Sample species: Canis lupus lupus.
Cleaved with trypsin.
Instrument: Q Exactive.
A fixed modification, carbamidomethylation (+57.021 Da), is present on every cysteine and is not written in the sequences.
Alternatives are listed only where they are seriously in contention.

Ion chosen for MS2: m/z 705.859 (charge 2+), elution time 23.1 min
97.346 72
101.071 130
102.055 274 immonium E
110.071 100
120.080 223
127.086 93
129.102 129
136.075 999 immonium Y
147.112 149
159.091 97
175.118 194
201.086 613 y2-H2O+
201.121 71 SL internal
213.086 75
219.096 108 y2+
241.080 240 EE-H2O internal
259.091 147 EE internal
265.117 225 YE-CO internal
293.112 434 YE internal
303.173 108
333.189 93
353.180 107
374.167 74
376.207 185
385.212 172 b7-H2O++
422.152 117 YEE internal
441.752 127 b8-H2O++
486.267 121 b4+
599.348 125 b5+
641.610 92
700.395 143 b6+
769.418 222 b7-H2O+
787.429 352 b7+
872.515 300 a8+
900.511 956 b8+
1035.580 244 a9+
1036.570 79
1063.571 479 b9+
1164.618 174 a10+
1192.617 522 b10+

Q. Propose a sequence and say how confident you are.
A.
1. RTEVLTSLYEEA (confidence 99%)

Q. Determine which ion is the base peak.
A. m/z 136.075 is labelled immonium Y, which refers to the immonium ion of tyrosine.